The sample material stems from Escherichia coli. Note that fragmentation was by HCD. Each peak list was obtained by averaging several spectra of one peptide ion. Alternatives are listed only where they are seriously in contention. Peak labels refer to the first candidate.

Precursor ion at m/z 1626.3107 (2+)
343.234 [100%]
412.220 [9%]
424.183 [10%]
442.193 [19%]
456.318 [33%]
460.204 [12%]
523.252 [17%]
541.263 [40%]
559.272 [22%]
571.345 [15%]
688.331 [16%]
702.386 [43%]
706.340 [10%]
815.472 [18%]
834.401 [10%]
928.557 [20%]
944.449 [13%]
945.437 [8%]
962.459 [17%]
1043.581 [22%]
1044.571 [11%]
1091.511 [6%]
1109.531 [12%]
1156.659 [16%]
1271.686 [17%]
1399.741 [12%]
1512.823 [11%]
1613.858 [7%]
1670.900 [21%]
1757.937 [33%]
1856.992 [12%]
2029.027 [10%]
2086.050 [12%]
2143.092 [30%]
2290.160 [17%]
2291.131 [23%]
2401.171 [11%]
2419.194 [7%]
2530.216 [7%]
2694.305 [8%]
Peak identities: 343.234 = y3, 456.318 = y4, 571.345 = y5, 702.386 = y6, 815.472 = y7, 928.557 = y8, 1043.581 = y9, 1156.659 = y10, 1271.686 = y11, 1399.741 = y12, 1512.823 = y13, 1670.900 = y15, 1757.937 = y16, 1856.992 = y17, 2143.092 = y21, 2290.160 = y22, 460.204 = b5, 559.272 = b6, 706.340 = b7, 834.401 = b8, 962.459 = b9, 1109.531 = b10, 442.193 = b5-H2O, 541.263 = b6-H2O, 688.331 = b7-H2O, 944.449 = b9-H2O, 945.437 = b9-NH3, 1091.511 = b10-H2O, 1044.571 = y9 isotope, 2291.131 = y22 isotope
Sequence: SAAETVFQQFGGGDVSGTLQDIDLIMDIPVK
Probability: 0.99
Molecular formula: C143H227N35O49S
Monoisotopic mass: 3250.6068 Da
Matched intensity: 87%
Protein: Flagellar motor switch protein FliN (fliN, P15070)
Location: 33-63
Residues whose order the peaks leave open: S1-T5, G11-D14, G17-T18, P29-K31